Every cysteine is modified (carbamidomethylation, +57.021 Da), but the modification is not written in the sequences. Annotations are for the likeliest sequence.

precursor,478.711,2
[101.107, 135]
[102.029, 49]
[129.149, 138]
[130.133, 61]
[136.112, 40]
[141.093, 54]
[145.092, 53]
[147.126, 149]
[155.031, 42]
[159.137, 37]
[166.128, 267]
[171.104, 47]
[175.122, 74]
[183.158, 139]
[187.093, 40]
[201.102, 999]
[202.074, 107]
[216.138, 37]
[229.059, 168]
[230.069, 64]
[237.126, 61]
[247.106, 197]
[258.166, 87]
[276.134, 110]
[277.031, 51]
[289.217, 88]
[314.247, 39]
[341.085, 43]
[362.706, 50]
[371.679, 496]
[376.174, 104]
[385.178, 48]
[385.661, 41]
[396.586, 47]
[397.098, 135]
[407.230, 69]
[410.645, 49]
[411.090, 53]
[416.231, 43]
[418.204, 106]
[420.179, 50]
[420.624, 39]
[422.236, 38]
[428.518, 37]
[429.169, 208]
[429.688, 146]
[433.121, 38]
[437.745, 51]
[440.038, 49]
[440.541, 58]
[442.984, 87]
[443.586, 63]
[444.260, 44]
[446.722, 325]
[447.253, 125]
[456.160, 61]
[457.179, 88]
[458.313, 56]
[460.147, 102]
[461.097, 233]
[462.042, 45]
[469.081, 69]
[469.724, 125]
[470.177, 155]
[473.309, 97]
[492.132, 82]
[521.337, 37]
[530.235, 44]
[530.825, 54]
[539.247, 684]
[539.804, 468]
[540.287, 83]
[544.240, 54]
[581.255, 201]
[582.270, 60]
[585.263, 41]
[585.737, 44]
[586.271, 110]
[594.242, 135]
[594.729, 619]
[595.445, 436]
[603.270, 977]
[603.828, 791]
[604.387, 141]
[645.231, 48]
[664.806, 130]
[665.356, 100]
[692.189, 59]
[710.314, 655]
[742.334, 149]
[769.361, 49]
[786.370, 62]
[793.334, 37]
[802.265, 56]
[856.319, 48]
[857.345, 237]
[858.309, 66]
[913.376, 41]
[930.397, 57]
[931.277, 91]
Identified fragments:
710.314 → y5
857.345 → y6
429.169 → y6²⁺
581.255 → y4
247.106 → b2
469.724 → precursor-H2O²⁺
418.204 → y3
175.122 → y1
420.179 → y6-H2O²⁺
Proposed peptide: VM(ox)EYENR
Confidence: 90%
Molecular formula: C39H61N11O15S
Share of listed intensity explained: 13%
Order not fixed by the main ion series: E5-N6

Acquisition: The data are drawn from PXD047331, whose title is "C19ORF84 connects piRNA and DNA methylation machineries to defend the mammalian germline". The analysed material came from Mus musculus. Digestion was done with trypsin. Instrument and fragmentation method: Orbitrap Fusion Lumos, HCD.